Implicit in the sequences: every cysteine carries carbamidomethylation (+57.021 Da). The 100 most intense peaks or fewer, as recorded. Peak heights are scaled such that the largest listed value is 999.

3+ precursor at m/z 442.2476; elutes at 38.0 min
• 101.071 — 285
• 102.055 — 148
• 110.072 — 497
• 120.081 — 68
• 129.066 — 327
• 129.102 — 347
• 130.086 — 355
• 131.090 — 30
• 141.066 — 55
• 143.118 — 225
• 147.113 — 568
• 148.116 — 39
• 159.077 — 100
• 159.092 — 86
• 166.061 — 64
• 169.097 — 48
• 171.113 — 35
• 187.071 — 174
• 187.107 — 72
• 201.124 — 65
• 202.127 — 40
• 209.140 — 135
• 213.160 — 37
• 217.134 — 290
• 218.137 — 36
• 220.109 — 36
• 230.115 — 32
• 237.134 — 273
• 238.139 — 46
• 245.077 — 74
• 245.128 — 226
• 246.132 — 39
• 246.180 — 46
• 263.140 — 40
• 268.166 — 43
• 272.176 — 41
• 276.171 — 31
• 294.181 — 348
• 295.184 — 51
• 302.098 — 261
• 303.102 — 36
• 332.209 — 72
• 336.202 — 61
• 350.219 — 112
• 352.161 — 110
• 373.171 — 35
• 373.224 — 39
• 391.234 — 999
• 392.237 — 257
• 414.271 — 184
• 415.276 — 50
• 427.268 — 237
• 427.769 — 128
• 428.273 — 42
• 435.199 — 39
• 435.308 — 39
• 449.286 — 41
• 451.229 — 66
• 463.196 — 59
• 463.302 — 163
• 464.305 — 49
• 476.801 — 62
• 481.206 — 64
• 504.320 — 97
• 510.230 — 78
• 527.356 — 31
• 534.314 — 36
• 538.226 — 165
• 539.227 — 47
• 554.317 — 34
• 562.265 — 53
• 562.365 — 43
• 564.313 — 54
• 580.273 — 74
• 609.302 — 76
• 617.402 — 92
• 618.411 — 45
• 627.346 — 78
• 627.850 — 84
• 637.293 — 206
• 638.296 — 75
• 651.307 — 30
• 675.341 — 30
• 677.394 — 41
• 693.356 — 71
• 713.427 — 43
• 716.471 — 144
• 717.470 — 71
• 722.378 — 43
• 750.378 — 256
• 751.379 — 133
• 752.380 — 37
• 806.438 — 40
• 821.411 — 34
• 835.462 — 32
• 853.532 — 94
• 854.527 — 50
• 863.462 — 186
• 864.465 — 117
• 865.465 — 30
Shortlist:
1) AGEDVHVLIPFK [0.99]
Modified residues: none | Theoretical neutral mass: 1323.7187 Da | Precursor mass error: +1.7 ppm | Matched intensity: 70% | Backbone bonds with an ion: 11 of 11 | Precursor neutral mass: 1323.721 Da
Peak labels: y(1) (147.113), y(2) (294.181), y(3) (391.234), y(4) (504.320), y(5) (617.402), y(6) (716.471), y(7) (853.532), y(7)++ (427.268), y(8)++ (476.801), y(9)++ (534.314), y(11)++ (627.346), b(2) (129.066), b(8) (821.411), y(1)-H2O (129.102), y(1)-NH3 (130.086), y(2)-H2O (276.171), y(3)-H2O (373.224), a(2) (101.071), a(3) (230.115), int. GE-CO (159.077), int. GE (187.071), int. VH-CO (209.140), int. VL (213.160), int. PF-CO (217.134), int. VH (237.134), int. ED (245.077), int. PF (245.128), int. GED (302.098), int. VHV (336.202), int. HVL (350.219), int. DVH (352.161), int. VHVL (449.286), int. DVHV (451.229), int. HVLI (463.302), int. EDVH (481.206), imm(E) (102.055), imm(H) (110.072), imm(F) (120.081), y(1)-NH3 isotope (131.090), y(1) isotope (148.116), int. PF-CO isotope (218.137), int. VH isotope (238.139), int. PF isotope (246.132), y(2) isotope (295.184), int. GED isotope (303.102), y(3) isotope (392.237), y(7)++ isotope (427.769), y(7)++ 2nd isotope (428.273), int. HVLI isotope (464.305), y(5) isotope (618.411), y(11)++ isotope (627.850), y(6) isotope (717.470)

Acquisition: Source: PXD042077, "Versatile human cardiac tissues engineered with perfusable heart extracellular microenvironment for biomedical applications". Sample origin: Sus scrofa domesticus. Recorded for this sample: material: decellularized heart extracellular matrix hydrogel. Enzymatic digestion was performed using trypsin. Acquisition: HCD on Q Exactive HF.